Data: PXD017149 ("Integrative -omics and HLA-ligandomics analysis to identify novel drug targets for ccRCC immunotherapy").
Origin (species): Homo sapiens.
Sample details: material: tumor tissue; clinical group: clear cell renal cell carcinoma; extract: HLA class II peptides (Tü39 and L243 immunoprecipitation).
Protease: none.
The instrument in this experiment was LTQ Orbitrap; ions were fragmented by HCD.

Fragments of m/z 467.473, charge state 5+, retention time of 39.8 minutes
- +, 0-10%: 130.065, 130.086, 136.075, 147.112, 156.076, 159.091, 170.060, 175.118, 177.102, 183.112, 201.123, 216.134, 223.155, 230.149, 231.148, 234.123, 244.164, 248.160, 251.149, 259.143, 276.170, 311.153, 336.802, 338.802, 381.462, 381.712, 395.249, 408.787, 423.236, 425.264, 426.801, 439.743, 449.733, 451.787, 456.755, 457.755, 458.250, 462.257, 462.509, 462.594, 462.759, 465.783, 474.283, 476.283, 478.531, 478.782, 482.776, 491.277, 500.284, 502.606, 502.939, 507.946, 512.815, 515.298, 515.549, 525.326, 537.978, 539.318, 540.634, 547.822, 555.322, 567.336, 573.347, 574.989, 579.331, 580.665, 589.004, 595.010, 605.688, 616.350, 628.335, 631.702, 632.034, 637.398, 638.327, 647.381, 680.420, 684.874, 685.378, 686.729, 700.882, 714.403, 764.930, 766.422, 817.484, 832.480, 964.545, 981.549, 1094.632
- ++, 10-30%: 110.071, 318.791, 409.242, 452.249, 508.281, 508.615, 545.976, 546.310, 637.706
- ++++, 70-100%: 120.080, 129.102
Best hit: FKFPGRQKIHISKKWGFTK
Estimated probability: 99%
Modified residues: none | Chemical formula: C113H173N31O23 | Theoretical neutral mass: 2332.3321 Da | Measured neutral mass: 2332.329 Da | Order not shown by the fragments: F1-K2, P4-I9, S12-K13, G16-F17
Peak assignments:
110.071 immonium H
120.080 immonium F
129.102 y1-18
130.086 y1-17
147.112 y1
159.091 immonium W
230.149 y2-18
248.160 y2
259.143 b2-17
276.170 b2
311.153 y5-17(2+)
423.236 b3
452.249 y4
458.250 FPGR internal
491.277 y8(2+)
547.822 y9(2+)
567.336 PGRQK internal
616.350 y10(2+)
637.706 y16(3+)
638.327 y5
680.420 PGRQKI internal
686.729 y17(3+)
766.422 y6
981.549 y8
1094.632 y9